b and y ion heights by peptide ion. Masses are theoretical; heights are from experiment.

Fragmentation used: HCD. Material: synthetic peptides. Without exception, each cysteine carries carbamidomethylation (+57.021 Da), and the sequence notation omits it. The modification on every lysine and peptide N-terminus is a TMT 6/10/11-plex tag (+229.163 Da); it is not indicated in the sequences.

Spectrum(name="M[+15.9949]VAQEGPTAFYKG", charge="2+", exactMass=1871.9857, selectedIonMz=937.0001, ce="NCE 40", ms2=[(377.206,69,"b1"),(433.297,96,"y2"),(476.274,21,"b2"),(547.311,17,"b3"),(596.361,100,"y3"),(675.370,12,"b4"),(743.429,78,"y4"),(804.412,11,"b5"),(814.466,56,"y5"),(861.434,8,"b6"),(899.484,1,"b12++"),(915.514,11,"y6"),(1012.567,48,"y7"),(1059.534,3,"b8"),(1069.588,82,"y8"),(1130.571,2,"b9"),(1198.631,30,"y9"),(1277.640,1,"b10"),(1326.689,10,"y10"),(1397.726,17,"y11"),(1496.795,7,"y12")])

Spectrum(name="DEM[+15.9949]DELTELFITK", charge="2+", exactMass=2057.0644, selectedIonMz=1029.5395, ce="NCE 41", ms2=[(345.197,76,"b1"),(376.276,79,"y1"),(474.240,55,"b2"),(477.323,100,"y2"),(590.407,48,"y3"),(621.275,3,"b3"),(736.302,16,"b4"),(737.476,42,"y4"),(850.560,25,"y5"),(865.345,16,"b5"),(978.429,7,"b6"),(979.603,16,"y6"),(1079.476,1,"b7"),(1080.650,14,"y7"),(1193.734,8,"y8"),(1208.519,10,"b8"),(1321.603,4,"b9"),(1322.777,7,"y9"),(1437.804,3,"y10")])

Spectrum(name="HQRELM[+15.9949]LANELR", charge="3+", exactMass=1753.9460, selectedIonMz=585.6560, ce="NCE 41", ms2=[(175.119,82,"y1"),(184.118,4,"b1++"),(248.147,2,"b2++"),(288.203,100,"y2"),(326.198,17,"b3++"),(367.229,28,"b1"),(390.719,19,"b4++"),(417.246,5,"y3"),(447.261,13,"b5++"),(495.288,11,"b2"),(520.779,14,"b6++"),(531.289,15,"y4"),(577.321,9,"b7++"),(602.326,38,"y5"),(612.840,7,"b8++"),(669.861,10,"b9++"),(694.869,1,"y11++"),(715.410,29,"y6"),(734.382,6,"b10++"),(780.431,3,"b4"),(790.924,3,"b11++"),(862.445,1,"y7"),(893.515,2,"b5"),(975.529,2,"y8"),(1104.572,1,"y9")])

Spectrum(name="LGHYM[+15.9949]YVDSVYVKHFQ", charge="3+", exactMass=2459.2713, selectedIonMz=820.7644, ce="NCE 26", ms2=[(147.076,47,"y1"),(294.145,36,"y2"),(343.254,31,"b1"),(350.703,19,"b4++"),(394.734,19,"y4++"),(424.220,58,"b5++"),(431.204,72,"y3"),(505.752,39,"b6++"),(525.800,53,"y6++"),(555.286,36,"b7++"),(575.335,17,"y7++"),(612.800,39,"b8++"),(618.851,69,"y8++"),(656.316,58,"b9++"),(705.850,28,"b10++"),(787.382,53,"b11++"),(788.462,100,"y4"),(887.530,42,"y5"),(1015.545,72,"b13++"),(1050.593,64,"y6"),(1224.592,33,"b8")])

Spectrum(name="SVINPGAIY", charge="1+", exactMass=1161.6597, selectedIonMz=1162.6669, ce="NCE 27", ms2=[(317.202,5,"b1"),(416.271,18,"b2"),(520.277,11,"y5"),(529.355,37,"b3"),(634.320,4,"y6"),(643.398,100,"b4"),(740.450,4,"b5"),(797.472,12,"b6"),(868.509,46,"b7"),(981.593,51,"b8")])

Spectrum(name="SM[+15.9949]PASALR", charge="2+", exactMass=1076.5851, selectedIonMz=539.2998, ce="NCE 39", ms2=[(175.119,100,"y1"),(288.203,6,"y2"),(307.685,2,"y6++"),(317.202,24,"b1"),(359.240,8,"y3"),(446.272,4,"y4"),(464.238,18,"b2"),(517.309,5,"y5"),(614.362,46,"y6"),(632.328,3,"b4"),(719.360,8,"b5"),(761.397,3,"y7"),(790.397,18,"b6"),(903.481,5,"b7")])

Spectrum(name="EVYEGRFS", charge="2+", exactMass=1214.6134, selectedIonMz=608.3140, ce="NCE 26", ms2=[(253.118,9,"y2"),(359.213,21,"b1"),(458.281,16,"b2"),(466.241,88,"y4"),(482.258,62,"b6++"),(555.793,34,"b7++"),(621.345,22,"b3"),(750.387,100,"b4"),(758.347,15,"y6"),(857.415,38,"y7")])

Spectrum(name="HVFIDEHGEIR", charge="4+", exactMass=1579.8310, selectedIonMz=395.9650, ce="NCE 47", ms2=[(175.119,41,"y1"),(184.118,12,"b1++"),(233.652,2,"b2++"),(288.203,47,"y2"),(306.167,11,"y5++"),(367.229,100,"b1"),(417.246,3,"y3"),(466.298,27,"b2"),(474.267,34,"y4"),(611.326,9,"y5"),(613.366,6,"b3"),(740.369,3,"y6"),(855.396,3,"y7")])